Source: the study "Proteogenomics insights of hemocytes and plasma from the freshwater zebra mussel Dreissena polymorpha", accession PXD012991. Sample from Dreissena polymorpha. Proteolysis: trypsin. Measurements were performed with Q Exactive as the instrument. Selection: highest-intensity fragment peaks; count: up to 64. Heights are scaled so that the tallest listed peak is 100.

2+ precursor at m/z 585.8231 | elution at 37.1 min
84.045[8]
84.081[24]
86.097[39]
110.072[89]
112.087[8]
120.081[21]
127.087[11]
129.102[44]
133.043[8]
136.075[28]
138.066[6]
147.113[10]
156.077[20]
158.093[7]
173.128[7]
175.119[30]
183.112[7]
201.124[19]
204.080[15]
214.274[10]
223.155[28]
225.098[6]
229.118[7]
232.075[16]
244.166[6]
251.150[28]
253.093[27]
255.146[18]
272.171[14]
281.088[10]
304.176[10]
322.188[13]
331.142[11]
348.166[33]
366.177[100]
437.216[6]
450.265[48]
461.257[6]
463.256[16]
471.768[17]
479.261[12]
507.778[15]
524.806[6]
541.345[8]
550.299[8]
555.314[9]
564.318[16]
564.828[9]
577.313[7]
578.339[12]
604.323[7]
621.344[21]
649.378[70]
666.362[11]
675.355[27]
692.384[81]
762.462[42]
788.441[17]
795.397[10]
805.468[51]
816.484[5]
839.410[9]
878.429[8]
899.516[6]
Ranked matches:
- LDHLAQK(+43.01)FR: 85%
Molecular formula: C52H83N17O14
Theoretical neutral mass: 1169.6305 Da
Precursor mass error: +0.9 ppm
Precursor neutral mass: 1169.632 Da
Order not fixed by the main ion series: L1-D2, Q6-K7
Fragment matches: 366.177 is b3 | 110.072 is immonium H | 692.384 is y5 | 805.468 is y6 | 86.097 is immonium L/I | 348.166 is b3-H2O | 175.119 is y1 | 223.155 is internal-HL-CO | 251.150 is internal-HL | 675.355 is y5-NH3 | 253.093 is internal-DH | 621.344 is y4 | 120.081 is immonium F | 201.124 is a2 | 471.768 is y7++ | 788.441 is y6-NH3 | 463.256 is y7-NH3++ | 322.188 is y2 | 479.261 is b4 | 304.176 is y2-H2O | 550.299 is b5 | 84.045 is immonium Q-NH3 | 112.087 is immonium R-NH3 | 229.118 is b2 | 158.093 is y1-NH3 | 604.323 is y4-NH3 | 577.313 is prec-NH3++ | 225.098 is internal-DH-CO | 437.216 is internal-DHLA